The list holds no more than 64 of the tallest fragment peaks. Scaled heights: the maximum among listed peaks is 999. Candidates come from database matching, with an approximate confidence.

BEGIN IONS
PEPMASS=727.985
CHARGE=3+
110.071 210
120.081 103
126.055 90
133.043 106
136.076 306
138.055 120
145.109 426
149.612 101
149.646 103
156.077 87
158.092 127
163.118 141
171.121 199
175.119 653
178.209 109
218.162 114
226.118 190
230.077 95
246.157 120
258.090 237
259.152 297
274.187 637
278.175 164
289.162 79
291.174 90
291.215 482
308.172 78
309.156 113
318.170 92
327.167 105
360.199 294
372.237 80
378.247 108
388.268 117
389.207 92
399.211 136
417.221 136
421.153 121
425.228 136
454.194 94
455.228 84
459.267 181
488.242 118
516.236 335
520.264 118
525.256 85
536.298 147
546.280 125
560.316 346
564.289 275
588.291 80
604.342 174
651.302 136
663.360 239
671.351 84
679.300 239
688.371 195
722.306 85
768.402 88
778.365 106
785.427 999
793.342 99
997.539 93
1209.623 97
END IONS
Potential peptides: {"[iTRAQ4plex]-NPC[Carbamidomethyl]YVDDNC[Carbamidomethyl]DPQTVANR": 0.99}
Molecular formula: C85[13C]3H136N27[15N]O33S2
Order taken from the database: P2-C3, D6-D10
Matched peaks: 785.427 (y7); 175.119 (y1); 145.109 (cleaved tag); 560.316 (y5); 516.236 (b3); 136.076 (imm. Y); 259.152 (b1); 360.199 (y3); 679.300 (b4); 688.371 (y6); 459.267 (y4); 651.302 (a4); 158.092 (y1-NH3); 421.153 (int PC[Carbamidomethyl]Y); 488.242 (a3); 309.156 (int PQT-H2O); 778.365 (b5); 133.043 (imm. C(cam)); 327.167 (int PQT); 768.402 (y7-NH3); 722.306 (parent-NH3 3+); 671.351 (y6-NH3); 289.162 (y2)

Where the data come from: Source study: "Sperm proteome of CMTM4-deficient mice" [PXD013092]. organism=Mus musculus. Recorded for this sample: material: sperm; itraq mix: Cmtm4 knockout and wild type. Peptides were produced with trypsin as the protease. MS instrument: Q Exactive.